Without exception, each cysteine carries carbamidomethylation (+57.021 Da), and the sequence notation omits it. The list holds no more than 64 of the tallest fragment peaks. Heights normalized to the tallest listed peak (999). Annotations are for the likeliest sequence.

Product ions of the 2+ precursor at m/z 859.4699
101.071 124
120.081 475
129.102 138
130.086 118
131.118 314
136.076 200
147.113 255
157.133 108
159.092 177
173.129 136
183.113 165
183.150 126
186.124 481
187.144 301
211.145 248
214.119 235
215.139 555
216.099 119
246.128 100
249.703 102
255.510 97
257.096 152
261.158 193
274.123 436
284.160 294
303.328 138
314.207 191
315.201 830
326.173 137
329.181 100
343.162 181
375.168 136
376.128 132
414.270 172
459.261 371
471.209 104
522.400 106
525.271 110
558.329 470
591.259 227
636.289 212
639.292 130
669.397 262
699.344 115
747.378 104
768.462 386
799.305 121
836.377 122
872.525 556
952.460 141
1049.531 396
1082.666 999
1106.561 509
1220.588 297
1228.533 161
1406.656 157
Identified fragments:
Imm-F 120.081
y1-H2O 129.102
y1-NH3 130.086
y1 147.113
a2 246.128
b2 274.123
y3 315.201
b3 375.168
int. CTN 376.128
y4 414.270
int. IPTF 459.261
b4-H2O 471.209
int. PTFIV 558.329
b5 636.289
int. PIPTFI 669.397
y8 872.525
y10 1082.666
Best hit: LCTNFPIPTFIVPAK
Confidence in the match: high, 99%
Chemical formula: C82H128N18O20S
Mass error: -1.2 ppm
Backbone bonds with an ion: 7 of 14
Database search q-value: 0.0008
Measured neutral mass: 1716.925 Da
Stretches of unproven order: L1-C2, N4-F5, P6-I7, P8-I11, P13-A14

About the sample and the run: Enzyme used for proteolysis: trypsin. Ion dissociation was performed by HCD.